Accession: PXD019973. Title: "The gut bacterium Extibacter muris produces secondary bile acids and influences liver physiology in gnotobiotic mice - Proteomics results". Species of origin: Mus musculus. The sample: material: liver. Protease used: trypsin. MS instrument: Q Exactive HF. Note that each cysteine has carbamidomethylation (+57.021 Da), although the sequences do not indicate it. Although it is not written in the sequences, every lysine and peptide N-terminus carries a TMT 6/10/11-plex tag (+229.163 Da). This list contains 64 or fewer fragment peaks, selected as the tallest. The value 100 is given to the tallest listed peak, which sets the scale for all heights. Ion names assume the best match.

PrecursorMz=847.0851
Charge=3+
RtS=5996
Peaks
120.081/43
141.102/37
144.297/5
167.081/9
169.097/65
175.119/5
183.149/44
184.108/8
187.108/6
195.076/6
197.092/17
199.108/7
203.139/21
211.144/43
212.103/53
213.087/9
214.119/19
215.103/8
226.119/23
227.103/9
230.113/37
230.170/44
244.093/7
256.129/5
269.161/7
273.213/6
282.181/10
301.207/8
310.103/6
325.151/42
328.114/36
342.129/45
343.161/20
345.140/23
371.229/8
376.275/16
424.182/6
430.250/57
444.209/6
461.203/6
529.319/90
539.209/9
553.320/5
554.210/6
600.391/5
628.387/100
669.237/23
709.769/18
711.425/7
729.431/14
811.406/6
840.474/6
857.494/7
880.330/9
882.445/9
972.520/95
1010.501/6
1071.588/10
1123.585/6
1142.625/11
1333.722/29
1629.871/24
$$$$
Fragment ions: y2 203.139; y4 371.229; b1 301.207; b2 430.250; b3 529.319; b4 628.387; b5 729.431; b6 857.494; b7 972.520; b8 1071.588; b9 1142.625; b5-H2O 711.425; b6-NH3 840.474; a1 273.213; a4 600.391; int(PAL) 282.181; int(PDD) 328.114; int(DPE) 342.129; int(QDV) 343.161; int(TQD) 345.140; int(PNPD) 424.182; int(VTQD) 444.209; int(PNPDD) 539.209; int(PDDPE) 554.210; int(PDDPED) 669.237; immonium F 120.081; whole tag 230.170
Putative peptide: AEVVTQDVAPNPDDPEDFPALA
Conf.: 0.99
Alternatives: none found
Chemical formula: C109[13C]4H172N25[15N]O40; Calculated mass: 2538.2329 Da; Bond coverage: 11 of 21; Protein match: Intracellular hyaluronan-binding protein 4 (Habp4, Q9JKS5); Position in protein: 390-411; Species: Mus musculus